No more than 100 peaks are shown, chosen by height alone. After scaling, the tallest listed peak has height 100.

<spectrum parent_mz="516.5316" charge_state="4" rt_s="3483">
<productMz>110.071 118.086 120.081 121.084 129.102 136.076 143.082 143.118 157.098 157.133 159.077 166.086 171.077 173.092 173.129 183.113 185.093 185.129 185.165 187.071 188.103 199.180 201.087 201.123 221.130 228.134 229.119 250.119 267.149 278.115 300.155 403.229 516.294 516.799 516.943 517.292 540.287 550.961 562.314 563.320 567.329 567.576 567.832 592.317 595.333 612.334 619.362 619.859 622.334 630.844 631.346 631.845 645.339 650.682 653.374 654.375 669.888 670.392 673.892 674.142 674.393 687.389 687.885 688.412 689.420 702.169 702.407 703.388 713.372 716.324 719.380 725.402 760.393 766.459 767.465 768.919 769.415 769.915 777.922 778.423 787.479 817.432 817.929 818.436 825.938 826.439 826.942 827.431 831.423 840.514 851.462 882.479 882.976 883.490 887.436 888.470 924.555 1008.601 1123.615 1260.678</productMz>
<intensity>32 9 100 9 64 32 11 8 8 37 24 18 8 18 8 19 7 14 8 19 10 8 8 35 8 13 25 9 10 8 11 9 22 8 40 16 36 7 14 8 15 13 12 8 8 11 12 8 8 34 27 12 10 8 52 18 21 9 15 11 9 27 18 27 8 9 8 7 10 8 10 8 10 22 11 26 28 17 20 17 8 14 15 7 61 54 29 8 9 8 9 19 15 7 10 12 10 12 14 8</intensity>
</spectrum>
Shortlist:
- LDALNYLHDNKIIHRDL	near certain
Modifications: none
Calculated monoisotopic mass: 2062.0960 Da
Precursor error: +0.6 ppm
Explained intensity: 45%
Cleavages seen: 13 of 16
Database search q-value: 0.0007
Fragment annotation:
- 110.071: imm H
- 136.076: imm Y
- 201.123: a2
- 229.119: b2
- 300.155: b3
- 403.229: y3
- 540.287: y4
- 550.961: y13³⁺
- 562.314: y9²⁺
- 612.334: y15³⁺
- 622.334: y10-NH3²⁺
- 630.844: y10²⁺
- 631.346: y10²⁺+i
- 631.845: y10²⁺+2i
- 650.682: y16³⁺
- 653.374: y5
- 654.375: y5+i
- 687.389: y11²⁺
- 687.885: y11²⁺+i
- 766.459: y6
- 767.465: y6+i
- 768.919: y12²⁺
- 769.415: y12²⁺+i
- 769.915: y12²⁺+2i
- 817.432: y13-NH3²⁺
- 817.929: y13-NH3²⁺+i
- 818.436: y13-NH3²⁺+2i
- 825.938: y13²⁺
- 826.439: y13²⁺+i
- 826.942: y13²⁺+2i
- 882.479: y14²⁺
- 882.976: y14²⁺+i
- 1008.601: y8
- 1123.615: y9
- 1260.678: y10

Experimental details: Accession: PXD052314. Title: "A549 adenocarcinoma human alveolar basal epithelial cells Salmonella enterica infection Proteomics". The study's record names Escherichia coli and Homo sapiens. Experimental condition: strain: A549; material: cells. Digestion protocol: none (no protease). MS/MS on Orbitrap Exploris 480, fragmentation by HCD.